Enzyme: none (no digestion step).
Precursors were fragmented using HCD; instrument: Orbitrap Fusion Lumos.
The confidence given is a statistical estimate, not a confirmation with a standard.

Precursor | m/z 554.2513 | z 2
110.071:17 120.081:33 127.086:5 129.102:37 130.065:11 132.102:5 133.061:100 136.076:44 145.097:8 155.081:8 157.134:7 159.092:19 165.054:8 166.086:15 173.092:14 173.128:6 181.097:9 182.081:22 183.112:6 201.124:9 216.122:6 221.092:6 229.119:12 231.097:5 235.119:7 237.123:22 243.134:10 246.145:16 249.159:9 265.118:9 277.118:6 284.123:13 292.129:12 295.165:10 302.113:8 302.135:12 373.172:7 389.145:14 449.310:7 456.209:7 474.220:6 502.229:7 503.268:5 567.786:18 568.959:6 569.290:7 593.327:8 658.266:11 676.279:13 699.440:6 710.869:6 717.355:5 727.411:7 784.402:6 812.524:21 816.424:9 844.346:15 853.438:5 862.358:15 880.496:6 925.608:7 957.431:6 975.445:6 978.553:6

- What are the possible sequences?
  ATEATSDWLN
Conf.: 99%

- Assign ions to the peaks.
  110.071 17 n/a
120.081 33 n/a
127.086 5 n/a
129.102 37 n/a
130.065 11 n/a
132.102 5 n/a
133.061 100 y1
136.076 44 n/a
145.097 8 a2
155.081 8 b2-H2O
157.134 7 n/a
159.092 19 imm W
165.054 8 n/a
166.086 15 n/a
173.092 14 b2
173.128 6 n/a
181.097 9 n/a
182.081 22 n/a
183.112 6 n/a
201.124 9 n/a
216.122 6 n/a
221.092 6 n/a
229.119 12 y2-NH3
231.097 5 n/a
235.119 7 n/a
237.123 22 n/a
243.134 10 n/a
246.145 16 y2
249.159 9 n/a
265.118 9 n/a
277.118 6 n/a
284.123 13 b3-H2O
292.129 12 n/a
295.165 10 n/a
302.113 8 n/a
302.135 12 b3
373.172 7 b4
389.145 14 internal-SDW
449.310 7 n/a
456.209 7 b5-H2O
474.220 6 b5
502.229 7 internal-SDWL
503.268 5 n/a
567.786 18 n/a
568.959 6 n/a
569.290 7 n/a
593.327 8 n/a
658.266 11 b7-H2O
676.279 13 b7
699.440 6 n/a
710.869 6 n/a
717.355 5 n/a
727.411 7 n/a
784.402 6 n/a
812.524 21 n/a
816.424 9 n/a
844.346 15 b8-H2O
853.438 5 n/a
862.358 15 b8
880.496 6 n/a
925.608 7 n/a
957.431 6 b9-H2O
975.445 6 b9
978.553 6 n/a

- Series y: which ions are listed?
  y1 and y2.

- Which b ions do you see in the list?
  b2, b3, b4, b5, b7, b8 and b9.

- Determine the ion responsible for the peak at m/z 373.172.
  The signal at m/z 373.172 is annotated b4: the first 4 residues (ATEA), charge 1+.

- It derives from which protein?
  Carbamoyl-phosphate synthase [ammonia], mitochondrial (CPS1, P31327), residues 1390 to 1399.